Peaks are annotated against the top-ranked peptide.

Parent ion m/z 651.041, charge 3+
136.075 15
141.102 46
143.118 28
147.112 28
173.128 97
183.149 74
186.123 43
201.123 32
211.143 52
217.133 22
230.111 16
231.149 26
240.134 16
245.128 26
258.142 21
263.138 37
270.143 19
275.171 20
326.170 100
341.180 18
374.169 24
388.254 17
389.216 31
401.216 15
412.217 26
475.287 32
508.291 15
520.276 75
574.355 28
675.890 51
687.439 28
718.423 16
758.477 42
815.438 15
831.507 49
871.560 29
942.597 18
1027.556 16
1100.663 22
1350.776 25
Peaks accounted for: y1 at 147.112, y2-H2O at 258.142, b6-NH3++ at 341.180, y4 at 520.276, y11++ at 675.890, y8 at 1027.556, y11 at 1350.776
ID: KFPLDPLITH(cam)VLPFEK
Probability correct: 0.35
Lower-ranked matches: anything else (confidence 0.65)
Neutral mass: 1950.101 Da

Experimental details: Recorded for this sample: genotype: wild type. The digesting enzyme was trypsin. Frag. method: HCD.